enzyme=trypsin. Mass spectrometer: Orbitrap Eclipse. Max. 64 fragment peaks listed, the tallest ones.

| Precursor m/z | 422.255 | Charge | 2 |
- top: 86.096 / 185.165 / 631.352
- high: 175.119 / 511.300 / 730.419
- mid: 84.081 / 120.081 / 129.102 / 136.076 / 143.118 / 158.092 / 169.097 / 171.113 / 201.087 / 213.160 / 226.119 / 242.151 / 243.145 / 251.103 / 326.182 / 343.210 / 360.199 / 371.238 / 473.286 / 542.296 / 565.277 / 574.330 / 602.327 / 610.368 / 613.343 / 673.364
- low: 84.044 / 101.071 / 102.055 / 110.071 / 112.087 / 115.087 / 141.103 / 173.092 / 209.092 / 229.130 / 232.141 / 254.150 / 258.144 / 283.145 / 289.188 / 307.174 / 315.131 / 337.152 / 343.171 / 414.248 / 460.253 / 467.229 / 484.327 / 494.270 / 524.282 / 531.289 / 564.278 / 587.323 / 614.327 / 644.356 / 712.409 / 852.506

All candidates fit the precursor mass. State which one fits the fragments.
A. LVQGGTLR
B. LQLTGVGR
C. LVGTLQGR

Answer: C
b and y ion matches: 4 for A, 4 for B and 8 for C.

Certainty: 99%
Peak labels:
84.044 immonium Q-NH3
86.096 immonium L/I
101.071 immonium Q
112.087 immonium R-NH3
158.092 y1-NH3
175.119 y1
185.165 a2
213.160 b2
232.141 y2
242.151 internal-LQ
258.144 internal-VGT
307.174 y6-H2O++
343.171 y3-NH3
360.199 y3
473.286 y4
574.330 y5
613.343 y6-H2O
614.327 y6-NH3
631.352 y6
712.409 y7-H2O
730.419 y7
Further peaks fit a co-eluting peptide: IVAENKVPAPAR [z=3] - y3 343.210, y4 414.248, y5 511.300, y6 610.368, y8 852.506